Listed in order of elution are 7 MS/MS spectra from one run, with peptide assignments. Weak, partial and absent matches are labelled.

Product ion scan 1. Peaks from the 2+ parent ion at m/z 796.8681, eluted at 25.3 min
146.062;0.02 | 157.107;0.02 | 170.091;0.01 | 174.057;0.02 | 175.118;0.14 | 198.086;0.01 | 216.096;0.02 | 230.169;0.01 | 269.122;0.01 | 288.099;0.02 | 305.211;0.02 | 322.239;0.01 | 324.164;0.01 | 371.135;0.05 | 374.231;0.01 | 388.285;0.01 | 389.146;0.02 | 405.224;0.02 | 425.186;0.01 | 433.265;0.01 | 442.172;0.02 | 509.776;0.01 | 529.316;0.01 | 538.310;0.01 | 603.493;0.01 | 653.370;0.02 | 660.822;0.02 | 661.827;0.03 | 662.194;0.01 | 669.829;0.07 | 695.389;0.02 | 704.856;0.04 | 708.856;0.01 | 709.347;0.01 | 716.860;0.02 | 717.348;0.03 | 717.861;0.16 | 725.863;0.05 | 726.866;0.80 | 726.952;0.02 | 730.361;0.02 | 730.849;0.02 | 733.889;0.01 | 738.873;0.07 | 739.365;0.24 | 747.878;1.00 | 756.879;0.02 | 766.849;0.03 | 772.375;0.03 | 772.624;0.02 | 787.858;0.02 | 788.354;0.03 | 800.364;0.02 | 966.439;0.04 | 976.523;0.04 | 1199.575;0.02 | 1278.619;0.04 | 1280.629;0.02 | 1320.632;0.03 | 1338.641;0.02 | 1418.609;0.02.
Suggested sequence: [Acetyl]-MNTAPSRPS[Phospho]PTRR
Confidence: 0.98
Precursor error: -4.6 ppm
Share of listed intensity explained: 44%
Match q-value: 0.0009
Neutral mass: 1591.722 Da
Peak labels:
747.878 parent-H3PO4²⁺
175.118 y1
371.135 b3-H2O
966.439 b9-H3PO4
1320.632 b12-H3PO4
788.354 parent-NH3²⁺
772.375 a7
787.858 parent-H2O²⁺
442.172 b4-H2O
800.364 b7
157.107 y1-H2O
1418.609 b12
174.057 b1
288.099 b2
660.822 b12-H3PO4²⁺
389.146 b3
146.062 a1
216.096 internal NT
695.389 y6-H3PO4
529.316 y4
198.086 internal NT-H2O

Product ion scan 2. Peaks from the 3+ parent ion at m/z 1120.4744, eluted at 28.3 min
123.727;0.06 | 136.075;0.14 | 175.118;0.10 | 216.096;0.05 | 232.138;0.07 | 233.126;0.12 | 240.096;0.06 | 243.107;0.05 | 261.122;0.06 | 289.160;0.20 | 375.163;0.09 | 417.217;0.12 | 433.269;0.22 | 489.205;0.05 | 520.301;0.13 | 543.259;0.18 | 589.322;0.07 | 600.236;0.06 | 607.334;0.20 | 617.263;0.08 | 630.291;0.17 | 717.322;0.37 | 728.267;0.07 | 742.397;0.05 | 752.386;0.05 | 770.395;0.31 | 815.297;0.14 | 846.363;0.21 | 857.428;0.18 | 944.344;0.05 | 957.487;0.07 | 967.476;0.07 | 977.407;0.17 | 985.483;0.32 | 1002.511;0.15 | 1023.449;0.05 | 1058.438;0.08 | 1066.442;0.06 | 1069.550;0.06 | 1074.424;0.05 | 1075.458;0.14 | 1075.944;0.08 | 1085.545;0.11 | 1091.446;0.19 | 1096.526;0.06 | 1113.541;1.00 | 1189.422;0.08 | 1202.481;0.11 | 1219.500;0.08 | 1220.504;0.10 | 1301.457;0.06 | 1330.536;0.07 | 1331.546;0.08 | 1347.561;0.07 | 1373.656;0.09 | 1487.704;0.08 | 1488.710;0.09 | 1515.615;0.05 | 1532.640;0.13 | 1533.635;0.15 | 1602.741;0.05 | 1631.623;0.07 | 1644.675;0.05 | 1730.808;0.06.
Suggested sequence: [TMTpro]-QSSYSQQPYNNQGQQQNMESSGS[Phospho]QGGR
Confidence: 0.95
Precursor error: -6.5 ppm
Share of listed intensity explained: 80%
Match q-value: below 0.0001
Protein: TATA-binding protein-associated factor 2N (TAF15, Q92804)
Protein positions: 75-101
Neutral mass: 3358.401 Da
Peak labels:
1113.541 b7
717.322 y8-H3PO4
985.483 b6
770.395 b4
433.269 b1
846.363 y9-H3PO4
607.334 b3
289.160 y3
1091.446 y11-H3PO4
857.428 b5
543.259 y6-H3PO4
630.291 y7-H3PO4
977.407 y10-H3PO4
1533.635 y15-H3PO4+i
136.075 imm. Y
815.297 y8
1532.640 y15-H3PO4
520.301 b2
417.217 y4
233.126 internal PY-CO
1085.545 a7
175.118 y1
1220.504 y12-H3PO4+i
1488.710 b10+i
1373.656 b9
375.163 internal PYN
1189.422 y11
1487.704 b10
1219.500 y12-H3PO4
617.263 internal PYNNQ
589.322 b3-H2O
1347.561 y13-H3PO4
232.138 y2
967.476 b6-H2O
957.487 a6
728.267 y7
261.122 internal PY
944.344 y9
489.205 y10-H3PO4²⁺
243.107 internal NQ
216.096 internal SQ
742.397 a4
752.386 b4-H2O

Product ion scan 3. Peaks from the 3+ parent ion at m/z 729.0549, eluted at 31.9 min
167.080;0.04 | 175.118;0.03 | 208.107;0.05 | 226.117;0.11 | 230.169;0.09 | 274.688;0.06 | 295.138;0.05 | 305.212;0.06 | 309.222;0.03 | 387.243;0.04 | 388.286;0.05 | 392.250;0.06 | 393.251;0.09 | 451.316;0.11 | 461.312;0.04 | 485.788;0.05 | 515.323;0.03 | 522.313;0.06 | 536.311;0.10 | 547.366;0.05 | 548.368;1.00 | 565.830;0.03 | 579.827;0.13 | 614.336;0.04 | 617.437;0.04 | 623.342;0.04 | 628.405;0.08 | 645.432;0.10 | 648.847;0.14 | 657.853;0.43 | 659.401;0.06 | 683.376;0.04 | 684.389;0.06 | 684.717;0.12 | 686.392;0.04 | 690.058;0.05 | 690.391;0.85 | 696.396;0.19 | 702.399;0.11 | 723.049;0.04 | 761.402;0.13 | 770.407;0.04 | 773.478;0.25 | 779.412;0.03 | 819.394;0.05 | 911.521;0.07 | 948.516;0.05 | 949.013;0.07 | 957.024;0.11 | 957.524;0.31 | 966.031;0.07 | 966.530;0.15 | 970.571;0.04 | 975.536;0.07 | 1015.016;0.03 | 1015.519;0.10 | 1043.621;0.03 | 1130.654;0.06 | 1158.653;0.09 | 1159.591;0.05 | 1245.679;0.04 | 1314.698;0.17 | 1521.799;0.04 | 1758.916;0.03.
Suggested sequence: [TMTpro]-RALPNNTSSS[Phospho]PQPK[TMTpro]
Confidence: 0.98
Precursor error: -5.5 ppm
Share of listed intensity explained: 51%
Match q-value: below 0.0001
Protein: Cellular tumor antigen p53 (TP53, P04637)
Protein positions: 306-319
Neutral mass: 2184.143 Da
Peak labels:
548.368 y2
657.853 b10-H3PO4²⁺
773.478 y4
696.396 parent-H3PO4³⁺
1314.698 b10-H3PO4
579.827 b8²⁺
451.316 y1
226.117 internal PQ
536.311 b7²⁺
645.432 b3
1158.653 b8
628.405 b3-NH3
305.212 intact tag
659.401 y3-NH3
274.688 y2²⁺
1130.654 a8
819.394 b12²⁺
485.788 b6²⁺
623.342 b9²⁺
770.407 b12-H3PO4²⁺
970.571 b6
387.243 y4²⁺
461.312 b1
617.437 a3
1245.679 b9
723.049 parent-H2O³⁺
614.336 b9-H2O²⁺
515.323 b2-NH3

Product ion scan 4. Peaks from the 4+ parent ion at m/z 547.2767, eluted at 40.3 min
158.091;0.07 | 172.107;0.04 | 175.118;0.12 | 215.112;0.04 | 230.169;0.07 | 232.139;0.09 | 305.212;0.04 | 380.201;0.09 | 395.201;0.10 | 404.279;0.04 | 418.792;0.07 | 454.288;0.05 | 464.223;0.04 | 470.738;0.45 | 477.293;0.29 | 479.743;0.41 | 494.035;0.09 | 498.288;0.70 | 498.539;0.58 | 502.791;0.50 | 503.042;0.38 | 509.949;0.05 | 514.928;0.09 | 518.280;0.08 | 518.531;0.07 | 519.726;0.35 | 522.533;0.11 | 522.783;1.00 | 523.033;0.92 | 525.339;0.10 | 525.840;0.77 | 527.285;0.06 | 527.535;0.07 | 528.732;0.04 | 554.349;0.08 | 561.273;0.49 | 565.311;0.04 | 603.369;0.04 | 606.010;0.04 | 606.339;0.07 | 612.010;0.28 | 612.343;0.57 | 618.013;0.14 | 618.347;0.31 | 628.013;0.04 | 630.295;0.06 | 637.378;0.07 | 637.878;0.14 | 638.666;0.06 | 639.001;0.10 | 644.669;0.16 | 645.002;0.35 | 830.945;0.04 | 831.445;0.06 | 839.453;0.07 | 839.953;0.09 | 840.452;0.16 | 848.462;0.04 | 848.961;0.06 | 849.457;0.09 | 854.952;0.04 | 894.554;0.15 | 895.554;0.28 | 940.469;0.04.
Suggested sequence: [TMTpro]-VK[TMTpro]VDGPRS[Phospho]PS[Phospho]YGR
Confidence: 0.99
Precursor error: -7.6 ppm
Share of listed intensity explained: 36%
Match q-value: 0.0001
Neutral mass: 2185.078 Da
Peak labels:
522.783 parent-H3PO4⁴⁺
523.033 parent-H3PO4⁴⁺+i
525.840 b4²⁺
561.273 y5-H3PO4
519.726 y9-H3PO4²⁺
175.118 y1
395.201 y3
232.139 y2
554.349 b5²⁺
418.792 b2²⁺
158.091 y1-NH3
509.949 b8³⁺
454.288 b7³⁺
464.223 y4-H3PO4
215.112 y2-NH3
305.212 intact tag
404.279 b1

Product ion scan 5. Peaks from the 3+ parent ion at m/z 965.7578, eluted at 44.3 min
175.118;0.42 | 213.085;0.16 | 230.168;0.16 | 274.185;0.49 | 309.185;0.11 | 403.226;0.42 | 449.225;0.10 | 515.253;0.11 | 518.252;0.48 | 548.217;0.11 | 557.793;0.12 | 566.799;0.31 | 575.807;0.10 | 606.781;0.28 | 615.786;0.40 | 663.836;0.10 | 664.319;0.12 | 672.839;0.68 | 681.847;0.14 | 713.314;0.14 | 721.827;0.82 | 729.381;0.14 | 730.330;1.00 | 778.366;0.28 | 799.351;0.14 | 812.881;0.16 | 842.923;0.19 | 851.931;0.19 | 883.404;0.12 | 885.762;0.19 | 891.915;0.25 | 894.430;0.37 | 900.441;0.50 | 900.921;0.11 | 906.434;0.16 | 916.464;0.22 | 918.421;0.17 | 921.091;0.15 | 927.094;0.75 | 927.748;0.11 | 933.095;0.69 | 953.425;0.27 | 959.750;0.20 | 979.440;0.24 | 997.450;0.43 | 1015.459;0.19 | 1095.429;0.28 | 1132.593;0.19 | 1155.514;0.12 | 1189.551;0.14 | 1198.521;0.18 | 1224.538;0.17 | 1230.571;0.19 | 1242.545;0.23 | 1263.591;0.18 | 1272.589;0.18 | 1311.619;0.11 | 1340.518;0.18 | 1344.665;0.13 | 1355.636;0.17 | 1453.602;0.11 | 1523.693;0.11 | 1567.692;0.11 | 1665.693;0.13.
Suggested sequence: [TMTpro]-S[Phospho]RSLSNSNPDISGTPTS[Phospho]PDDEVR
Confidence: 0.75
Next best: [TMTpro]-SRS[Phospho]LSNSNPDISGTPTS[Phospho]PDDEVR [0.20]
The peaks do not settle the modification site.
Neutral mass: 2894.252 Da
Peak labels for the first candidate:
730.330 y6
721.827 b10²⁺
933.095 parent-H3PO4³⁺
672.839 b10-H3PO4²⁺
274.185 y2
518.252 y4
997.450 y9-H3PO4
175.118 y1
403.226 y3
615.786 b8²⁺
566.799 b8-H3PO4²⁺
606.781 b8-H2O²⁺
778.366 b11²⁺
1095.429 y9
891.915 b14-H2O²⁺
1242.545 y12-H3PO4
959.750 parent-H2O³⁺
1230.571 b8
851.931 b14-H3PO4²⁺
1132.593 b8-H3PO4
1340.518 y12
1355.636 y13-H3PO4
213.085 internal PD
812.881 b12-H2O²⁺
799.351 y7-H3PO4
729.381 b11-H3PO4²⁺
713.314 y6-NH3
1344.665 b10-H3PO4
1665.693 y15
664.319 b9²⁺
1155.514 y11-H3PO4
548.217 y9²⁺
515.253 b6²⁺
1453.602 y13
1567.692 y15-H3PO4
900.921 b14²⁺
309.185 b3-H3PO4²⁺
449.225 b5-H2O²⁺

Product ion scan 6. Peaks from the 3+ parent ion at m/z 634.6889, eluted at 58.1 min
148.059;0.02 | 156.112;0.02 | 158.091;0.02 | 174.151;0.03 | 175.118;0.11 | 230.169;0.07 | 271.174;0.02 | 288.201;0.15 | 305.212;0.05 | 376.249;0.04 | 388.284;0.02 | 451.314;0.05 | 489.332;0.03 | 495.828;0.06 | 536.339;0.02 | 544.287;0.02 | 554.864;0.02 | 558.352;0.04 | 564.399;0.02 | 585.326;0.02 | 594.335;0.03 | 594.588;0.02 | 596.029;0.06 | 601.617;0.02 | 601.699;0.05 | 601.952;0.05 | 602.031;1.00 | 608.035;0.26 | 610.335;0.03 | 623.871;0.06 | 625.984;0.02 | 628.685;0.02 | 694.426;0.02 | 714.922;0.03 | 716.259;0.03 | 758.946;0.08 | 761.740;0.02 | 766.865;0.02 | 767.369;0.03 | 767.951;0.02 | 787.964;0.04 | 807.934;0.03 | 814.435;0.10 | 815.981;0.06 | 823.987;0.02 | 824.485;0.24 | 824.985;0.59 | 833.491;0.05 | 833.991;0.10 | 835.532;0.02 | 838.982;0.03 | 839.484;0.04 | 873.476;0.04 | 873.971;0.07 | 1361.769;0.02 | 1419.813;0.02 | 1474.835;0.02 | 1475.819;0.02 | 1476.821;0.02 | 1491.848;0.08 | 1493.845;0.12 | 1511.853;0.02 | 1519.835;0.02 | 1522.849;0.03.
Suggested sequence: [TMTpro]-ALS[Phospho]K[TMTpro]PGTAAELR
Confidence: 0.99
Precursor error: -9.7 ppm
Share of listed intensity explained: 42%
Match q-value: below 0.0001
Protein: Dedicator of cytokinesis protein 9 (DOCK9, Q9BZ29)
Protein positions: 19-30
Neutral mass: 1901.045 Da
Peak labels:
602.031 parent-H3PO4³⁺
288.201 y2
175.118 y1
814.435 y8
758.946 b10-H3PO4²⁺
495.828 b4-H3PO4²⁺
623.871 y9²⁺
305.212 intact tag
376.249 b1
558.352 b3-H3PO4
489.332 b2
807.934 b10²⁺
714.922 y11-H3PO4²⁺
158.091 y1-NH3
694.426 b9-H3PO4²⁺
628.685 parent-H2O³⁺
271.174 y2-NH3

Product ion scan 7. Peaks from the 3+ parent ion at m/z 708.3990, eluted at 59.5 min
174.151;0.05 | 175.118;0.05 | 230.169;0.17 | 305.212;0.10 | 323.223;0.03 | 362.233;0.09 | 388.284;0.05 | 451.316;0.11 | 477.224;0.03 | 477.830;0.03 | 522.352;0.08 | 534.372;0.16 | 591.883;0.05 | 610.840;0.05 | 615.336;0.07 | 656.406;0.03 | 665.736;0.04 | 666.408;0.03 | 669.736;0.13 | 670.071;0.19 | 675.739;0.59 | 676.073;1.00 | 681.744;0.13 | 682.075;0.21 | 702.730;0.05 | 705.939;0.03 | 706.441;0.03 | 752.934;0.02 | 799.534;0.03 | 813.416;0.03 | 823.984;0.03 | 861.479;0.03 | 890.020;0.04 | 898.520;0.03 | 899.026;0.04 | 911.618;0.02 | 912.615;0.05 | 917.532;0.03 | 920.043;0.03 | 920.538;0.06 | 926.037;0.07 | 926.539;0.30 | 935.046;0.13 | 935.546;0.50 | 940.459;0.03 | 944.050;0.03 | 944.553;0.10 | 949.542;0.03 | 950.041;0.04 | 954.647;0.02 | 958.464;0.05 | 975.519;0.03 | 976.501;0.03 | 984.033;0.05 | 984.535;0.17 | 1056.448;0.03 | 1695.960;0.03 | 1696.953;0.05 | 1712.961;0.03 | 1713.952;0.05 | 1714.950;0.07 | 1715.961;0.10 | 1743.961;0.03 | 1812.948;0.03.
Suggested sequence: [TMTpro]-GPSS[Phospho]VEDIK[TMTpro]AK[TMTpro]
Confidence: 0.55
Next best: [TMTpro]-GPS[Phospho]SVEDIK[TMTpro]AK[TMTpro] [0.40]
The peaks do not settle the modification site.
Neutral mass: 2122.175 Da
Peak labels for the first candidate:
676.073 parent-H3PO4³⁺+i
675.739 parent-H3PO4³⁺
534.372 y4²⁺
451.316 y1
305.212 intact tag
362.233 b1
522.352 y2
615.336 b4-H3PO4
958.464 b7-H3PO4
591.883 y5²⁺
706.441 y7²⁺+i
477.830 y3²⁺
705.939 y7²⁺
1056.448 b7
656.406 y6²⁺
954.647 y3

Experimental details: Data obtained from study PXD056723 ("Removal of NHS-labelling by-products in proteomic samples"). The study covers Homo sapiens and Bos taurus. Cleavage enzyme: trypsin. Run on Orbitrap Ascend, fragmented with HCD.